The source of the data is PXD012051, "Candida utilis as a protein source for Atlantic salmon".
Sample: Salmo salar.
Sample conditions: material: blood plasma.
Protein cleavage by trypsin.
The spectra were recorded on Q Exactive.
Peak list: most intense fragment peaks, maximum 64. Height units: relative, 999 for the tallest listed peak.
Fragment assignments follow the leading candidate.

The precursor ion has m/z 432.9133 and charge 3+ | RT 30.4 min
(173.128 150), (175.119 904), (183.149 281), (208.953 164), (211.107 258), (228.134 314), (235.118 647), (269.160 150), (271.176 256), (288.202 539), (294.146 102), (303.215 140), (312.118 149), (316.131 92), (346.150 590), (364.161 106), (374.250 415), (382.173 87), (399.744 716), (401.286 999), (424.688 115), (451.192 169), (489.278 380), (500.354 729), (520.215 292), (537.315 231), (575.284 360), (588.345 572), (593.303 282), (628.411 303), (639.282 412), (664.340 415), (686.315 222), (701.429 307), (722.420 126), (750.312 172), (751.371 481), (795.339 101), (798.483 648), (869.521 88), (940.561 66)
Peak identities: 175.119 [y1], 211.107 [b2-NH3], 228.134 [b2], 374.250 [y3], 399.744 [y7++], 489.278 [y4], 588.345 [y5], 701.429 [y6], 798.483 [y7], 869.521 [y8], 940.561 [y9]
Top candidate: VQEAAPLVDKAR (prob. 99%)
Modifications: none
Error: -1.3 ppm
Bond coverage: 9 of 11
Observed mass: 1295.718 Da
Cleavage: one end was not made by the enzyme
Order not fixed by the main ion series: V1-Q2, K10-A11